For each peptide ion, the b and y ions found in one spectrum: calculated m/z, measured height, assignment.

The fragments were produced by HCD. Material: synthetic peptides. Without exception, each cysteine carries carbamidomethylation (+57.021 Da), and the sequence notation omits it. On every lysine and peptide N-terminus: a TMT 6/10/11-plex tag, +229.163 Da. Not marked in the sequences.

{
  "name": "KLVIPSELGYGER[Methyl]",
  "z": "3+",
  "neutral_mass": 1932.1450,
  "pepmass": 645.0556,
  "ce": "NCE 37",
  "mz": [189.135, 294.218, 350.760, 375.199, 400.294, 456.836, 511.251, 538.262, 548.878, 587.428, 595.283, 613.400, 669.942, 698.452, 700.512, 708.367, 799.581, 837.410, 912.665, 924.442, 1021.495, 1134.579, 1233.647, 1346.731],
  "intensity": [130, 100, 360, 20, 999, 420, 40, 20, 30, 30, 80, 80, 20, 40, 40, 60, 70, 20, 40, 50, 240, 40, 10, 10],
  "ion": ["y1", "b1(2+)", "b2(2+)", "y3", "b3(2+)", "b4(2+)", "y9(2+)", "y4", "b6(2+)", "b1", "y5", "b7(2+)", "b8(2+)", "b9(2+)", "b2", "y6", "b3", "y7", "b4", "y8", "y9", "y10", "y11", "y12"]
}

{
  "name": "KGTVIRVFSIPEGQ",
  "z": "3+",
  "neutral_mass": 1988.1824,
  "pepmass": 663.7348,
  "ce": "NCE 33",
  "mz": [147.076, 204.098, 294.218, 333.140, 373.252, 422.786, 430.193, 543.277, 557.379, 606.913, 680.447, 723.964, 780.505, 829.032, 893.553, 922.064],
  "intensity": [321, 428, 18, 54, 36, 18, 839, 18, 54, 36, 89, 696, 999, 36, 500, 303],
  "ion": ["y1", "y2", "b1(2+)", "y3", "b3(2+)", "b4(2+)", "y4", "y5", "b6(2+)", "b7(2+)", "b8(2+)", "b9(2+)", "b10(2+)", "b11(2+)", "b12(2+)", "b13(2+)"]
}

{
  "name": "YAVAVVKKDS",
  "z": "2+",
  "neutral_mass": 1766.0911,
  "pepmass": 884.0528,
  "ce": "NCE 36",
  "mz": [393.234, 464.271, 563.339, 578.335, 634.376, 687.940, 733.445, 774.018, 831.531, 832.513, 935.593, 1034.661, 1204.767, 1303.835, 1374.872],
  "intensity": [330, 519, 360, 110, 300, 100, 260, 110, 999, 150, 160, 200, 230, 80, 180],
  "ion": ["b1", "b2", "b3", "y3", "b4", "y9(2+)", "b5", "b8(2+)", "b9(2+)", "b6", "y4", "y5", "y7", "y8", "y9"]
}

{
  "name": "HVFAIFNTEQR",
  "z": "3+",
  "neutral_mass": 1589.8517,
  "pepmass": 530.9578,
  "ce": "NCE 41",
  "mz": [175.119, 184.118, 233.652, 303.178, 307.187, 342.705, 367.229, 432.220, 466.298, 533.268, 613.366, 647.311, 684.403, 794.379, 797.487, 907.463, 978.500],
  "intensity": [190, 50, 80, 300, 190, 120, 999, 70, 839, 150, 450, 280, 470, 310, 50, 60, 50],
  "ion": ["y1", "b1(2+)", "b2(2+)", "y2", "b3(2+)", "b4(2+)", "b1", "y3", "b2", "y4", "b3", "y5", "b4", "y6", "b5", "y7", "y8"]
}

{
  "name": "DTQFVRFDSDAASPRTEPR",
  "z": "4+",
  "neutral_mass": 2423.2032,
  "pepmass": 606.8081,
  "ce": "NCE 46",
  "mz": [175.119, 272.172, 345.197, 378.212, 401.214, 446.245, 457.246, 488.774, 492.765, 502.262, 574.303, 593.794, 619.822, 651.308, 663.338, 718.354, 720.852, 721.372, 756.370, 791.889, 820.440, 835.405],
  "intensity": [460, 999, 150, 30, 20, 90, 10, 40, 90, 70, 230, 30, 110, 10, 20, 10, 300, 330, 50, 20, 40, 10],
  "ion": ["y1", "y2", "b1", "y6(2+)", "y3", "b2", "y8(2+)", "b6(2+)", "y9(2+)", "y4", "b3", "y11(2+)", "b8(2+)", "y12(2+)", "b9(2+)", "b17(3+)", "b10(2+)", "b4", "b11(2+)", "b12(2+)", "b5", "b13(2+)"]
}